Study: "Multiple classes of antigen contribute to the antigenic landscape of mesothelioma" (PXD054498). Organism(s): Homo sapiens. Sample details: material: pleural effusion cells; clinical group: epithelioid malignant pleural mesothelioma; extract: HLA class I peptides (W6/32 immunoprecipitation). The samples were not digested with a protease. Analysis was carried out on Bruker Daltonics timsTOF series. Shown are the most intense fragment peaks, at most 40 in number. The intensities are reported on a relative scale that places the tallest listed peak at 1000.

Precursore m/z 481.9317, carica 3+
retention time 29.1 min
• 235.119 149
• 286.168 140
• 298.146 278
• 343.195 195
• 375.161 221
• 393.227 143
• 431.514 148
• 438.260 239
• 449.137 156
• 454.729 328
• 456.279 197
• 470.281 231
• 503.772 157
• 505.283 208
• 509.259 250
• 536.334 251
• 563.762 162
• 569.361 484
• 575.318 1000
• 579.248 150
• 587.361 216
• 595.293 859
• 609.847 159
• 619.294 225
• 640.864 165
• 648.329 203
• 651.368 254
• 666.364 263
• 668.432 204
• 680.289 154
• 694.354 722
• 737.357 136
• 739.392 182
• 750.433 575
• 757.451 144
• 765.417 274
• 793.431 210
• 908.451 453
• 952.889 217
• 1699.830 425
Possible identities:
  RVHDSVVDKLLY (prob. 99%)
PTMs: none
Calculated mass: 1442.7882 Da
Matched intensity: 51%
Source protein: Transcobalamin-2 (TCN2, P20062)
Taxon: Homo sapiens
Precursor neutral mass: 1442.773 Da
Residues whose order the peaks leave open: R1-H3, D4-S5, K9-L10, L11-Y12
Identified fragments: 536.334 [y(4)] | 651.368 [y(5)] | 750.433 [y(6)] | 393.227 [b(3)] | 595.293 [b(5)] | 298.146 [b(5)^2] | 694.354 [b(6)] | 793.431 [b(7)] | 908.451 [b(8)] | 454.729 [b(8)^2] | 575.318 [b(10)^2] | 666.364 [a(6)] | 343.195 [VDK internal] | 456.279 [VDKL internal]